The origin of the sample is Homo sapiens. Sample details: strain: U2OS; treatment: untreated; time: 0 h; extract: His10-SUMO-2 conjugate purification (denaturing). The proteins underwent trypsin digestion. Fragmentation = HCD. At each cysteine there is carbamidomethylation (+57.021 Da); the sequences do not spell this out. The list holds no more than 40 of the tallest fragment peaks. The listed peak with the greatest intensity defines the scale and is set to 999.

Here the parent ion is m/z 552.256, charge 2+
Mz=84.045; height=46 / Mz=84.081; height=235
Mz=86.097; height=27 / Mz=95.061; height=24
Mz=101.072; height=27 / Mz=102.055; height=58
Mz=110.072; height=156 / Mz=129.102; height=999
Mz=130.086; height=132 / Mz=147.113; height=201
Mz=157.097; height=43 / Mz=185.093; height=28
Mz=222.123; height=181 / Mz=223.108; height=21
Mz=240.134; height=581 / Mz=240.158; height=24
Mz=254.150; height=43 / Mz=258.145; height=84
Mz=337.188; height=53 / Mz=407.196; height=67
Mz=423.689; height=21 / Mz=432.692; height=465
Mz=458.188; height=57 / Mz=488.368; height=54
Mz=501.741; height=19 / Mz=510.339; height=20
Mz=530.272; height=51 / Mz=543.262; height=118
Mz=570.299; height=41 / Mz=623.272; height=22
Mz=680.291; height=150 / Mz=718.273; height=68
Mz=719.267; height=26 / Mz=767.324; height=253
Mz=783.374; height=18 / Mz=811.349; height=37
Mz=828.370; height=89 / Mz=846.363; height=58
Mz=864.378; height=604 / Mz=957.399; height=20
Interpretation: [-17.0265]-QKPSGSEMEK (confidence 0.99)
Formula: C45H74N12O18S
Calculated mass: 1102.4965 Da
Neutral mass: 1102.497 Da
Stretches of unproven order: Q1-K2, S6-E7, M8-E9
Annotated peaks: 84.05 a1, 84.08 imm. K-NH3, 101.07 imm. Q, 102.06 imm. E, 129.10 y1-H2O, 130.09 y1-NH3, 147.11 y1, 157.10 internal PS-CO, 185.09 internal PS, 222.12 b2-H2O, 223.11 b2-NH3, 240.13 b2, 258.15 y2-H2O, 337.19 b3, 407.20 y3, 423.69 y8-H2O++, 432.69 y8++, 458.19 internal PSGSE, 623.27 y5, 680.29 y6, 767.32 y7, 846.36 y8-H2O, 864.38 y8, 957.40 b9